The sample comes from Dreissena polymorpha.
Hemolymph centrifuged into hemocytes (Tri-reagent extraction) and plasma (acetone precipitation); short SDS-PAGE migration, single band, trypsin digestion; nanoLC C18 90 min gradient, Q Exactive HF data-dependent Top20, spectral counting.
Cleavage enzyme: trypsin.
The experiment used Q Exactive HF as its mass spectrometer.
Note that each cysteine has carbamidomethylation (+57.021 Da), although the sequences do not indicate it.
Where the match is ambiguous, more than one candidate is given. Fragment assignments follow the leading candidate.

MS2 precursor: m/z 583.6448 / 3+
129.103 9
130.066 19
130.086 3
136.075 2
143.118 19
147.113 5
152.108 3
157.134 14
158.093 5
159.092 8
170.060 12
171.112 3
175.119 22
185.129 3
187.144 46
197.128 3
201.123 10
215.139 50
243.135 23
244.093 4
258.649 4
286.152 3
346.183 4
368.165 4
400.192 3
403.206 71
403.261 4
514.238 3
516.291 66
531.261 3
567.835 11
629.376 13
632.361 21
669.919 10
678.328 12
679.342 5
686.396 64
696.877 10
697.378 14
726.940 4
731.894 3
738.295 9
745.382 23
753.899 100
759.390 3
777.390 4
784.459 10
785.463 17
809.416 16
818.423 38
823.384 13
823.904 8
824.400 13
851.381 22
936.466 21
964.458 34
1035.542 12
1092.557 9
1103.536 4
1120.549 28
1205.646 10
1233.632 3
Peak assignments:
int(GI-CO): 143.118
y1-NH3: 158.093
int(GI): 171.112
y1: 175.119
a2: 215.139
b2: 243.135
int(EN): 244.093
y5++: 258.649
y3: 346.183
y4: 403.206
y5: 516.291
y6: 629.376
y12++: 632.361
y7: 686.396
y13++: 696.877
y13++ iso1: 697.378
b6: 738.295
y14-NH3++: 745.382
y14++: 753.899
y8: 785.463
y15-H2O++: 809.416
y15++: 818.423
a7: 823.384
b7: 851.381
a8: 936.466
b8: 964.458
a10: 1092.557
b10-NH3: 1103.536
b10: 1120.549
a11: 1205.646
b11: 1233.632
Best candidate: LENEETLLVGILGNGR + a sodium ion in place of a proton (+21.982 Da) (site open) (confidence 90%)
Neutral mass: 1747.913 Da